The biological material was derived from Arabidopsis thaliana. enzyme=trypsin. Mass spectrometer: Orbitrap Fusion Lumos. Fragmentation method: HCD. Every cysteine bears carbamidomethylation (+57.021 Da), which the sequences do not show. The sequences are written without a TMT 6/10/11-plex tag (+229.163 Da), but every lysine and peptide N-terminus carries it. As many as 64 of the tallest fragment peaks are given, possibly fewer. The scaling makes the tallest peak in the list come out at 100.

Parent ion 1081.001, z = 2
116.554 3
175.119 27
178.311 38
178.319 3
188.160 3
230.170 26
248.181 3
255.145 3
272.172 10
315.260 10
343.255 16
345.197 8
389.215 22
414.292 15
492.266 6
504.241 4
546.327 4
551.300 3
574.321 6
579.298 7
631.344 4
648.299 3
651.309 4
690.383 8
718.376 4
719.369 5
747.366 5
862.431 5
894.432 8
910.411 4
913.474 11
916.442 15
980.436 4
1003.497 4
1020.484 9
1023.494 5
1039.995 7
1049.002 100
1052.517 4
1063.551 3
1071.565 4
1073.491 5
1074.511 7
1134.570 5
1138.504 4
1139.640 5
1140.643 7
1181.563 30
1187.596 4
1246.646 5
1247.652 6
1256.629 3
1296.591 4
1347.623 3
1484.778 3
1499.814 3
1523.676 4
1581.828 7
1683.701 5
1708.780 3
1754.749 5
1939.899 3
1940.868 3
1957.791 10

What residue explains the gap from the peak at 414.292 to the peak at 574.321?
Gap of 160.029 observed, consistent with residue mass 160.031 for cysteine (C) with carbamidomethylation.

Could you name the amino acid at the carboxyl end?
Arginine, written R.

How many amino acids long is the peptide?
17 residues.

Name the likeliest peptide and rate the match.
LACGSM(+15.99)DGTICVFDVDR
Certainty: secure

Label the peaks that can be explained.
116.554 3 n/a
175.119 27 y1
178.311 38 n/a
178.319 3 n/a
188.160 3 n/a
230.170 26 tag ion
248.181 3 n/a
255.145 3 n/a
272.172 10 n/a
315.260 10 a1
343.255 16 b1
345.197 8 n/a
389.215 22 y3
414.292 15 b2
492.266 6 n/a
504.241 4 y4
546.327 4 a3
551.300 3 n/a
574.321 6 b3
579.298 7 n/a
631.344 4 b4
648.299 3 n/a
651.309 4 y5
690.383 8 a5
718.376 4 b5
719.369 5 n/a
747.366 5 n/a
862.431 5 n/a
894.432 8 n/a
910.411 4 y7
913.474 11 n/a
916.442 15 b7-CH4SO
980.436 4 b7
1003.497 4 n/a
1020.484 9 n/a
1023.494 5 y8
1039.995 7 n/a
1049.002 100 precursor-CH4SO(2+)
1052.517 4 n/a
1063.551 3 n/a
1071.565 4 n/a
1073.491 5 n/a
1074.511 7 b9-CH4SO
1134.570 5 n/a
1138.504 4 b9
1139.640 5 n/a
1140.643 7 n/a
1181.563 30 y10
1187.596 4 b10-CH4SO
1246.646 5 n/a
1247.652 6 n/a
1256.629 3 n/a
1296.591 4 y11
1347.623 3 b11-CH4SO
1484.778 3 n/a
1499.814 3 n/a
1523.676 4 y14-CH4SO
1581.828 7 n/a
1683.701 5 y15-CH4SO
1708.780 3 b14-CH4SO
1754.749 5 y16-CH4SO
1939.899 3 n/a
1940.868 3 n/a
1957.791 10 n/a